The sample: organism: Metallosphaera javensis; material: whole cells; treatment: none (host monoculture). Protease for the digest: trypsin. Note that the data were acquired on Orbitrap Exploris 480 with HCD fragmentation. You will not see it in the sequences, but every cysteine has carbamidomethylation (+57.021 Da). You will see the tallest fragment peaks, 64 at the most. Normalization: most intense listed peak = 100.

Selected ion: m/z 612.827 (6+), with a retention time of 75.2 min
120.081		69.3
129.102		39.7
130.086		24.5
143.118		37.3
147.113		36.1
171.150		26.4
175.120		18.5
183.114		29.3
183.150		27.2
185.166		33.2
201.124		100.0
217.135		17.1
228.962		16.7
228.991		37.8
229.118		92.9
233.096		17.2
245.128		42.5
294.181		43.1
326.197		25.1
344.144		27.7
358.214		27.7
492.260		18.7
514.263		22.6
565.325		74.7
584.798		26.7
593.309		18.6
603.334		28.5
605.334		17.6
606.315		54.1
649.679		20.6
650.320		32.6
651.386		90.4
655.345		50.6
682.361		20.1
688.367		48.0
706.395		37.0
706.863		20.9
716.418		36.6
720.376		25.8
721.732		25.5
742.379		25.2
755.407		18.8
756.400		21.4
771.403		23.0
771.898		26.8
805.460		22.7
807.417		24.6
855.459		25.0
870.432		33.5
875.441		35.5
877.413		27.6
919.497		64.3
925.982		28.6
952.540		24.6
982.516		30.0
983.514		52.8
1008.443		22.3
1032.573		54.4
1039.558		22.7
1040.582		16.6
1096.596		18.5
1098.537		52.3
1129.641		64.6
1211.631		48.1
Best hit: LDIDQLRLEDLDAVVLTHAHLDHSGMIPFLFK - highly likely, 90%
Monoisotopic mass: 3670.9181 Da; Intensity explained: 46%; Neutral mass: 3670.918 Da
Fragment assignments:
- 120.081: imm(F)
- 129.102: y1-H2O
- 130.086: y1-NH3
- 147.113: y1
- 201.124: a2
- 229.118: b2
- 294.181: y2
- 326.197: y5++
- 344.144: int(DID)
- 358.214: int(IPF)
- 514.263: int(RLED)
- 606.315: b10++
- 651.386: y5
- 655.345: y17+++
- 688.367: y18+++
- 720.376: b12++
- 771.403: y13++
- 771.898: y13++ 13C
- 875.441: y15++
- 925.982: y16++
- 952.540: y8
- 982.516: y17++
- 1039.558: y9
- 1096.596: b9
- 1211.631: b10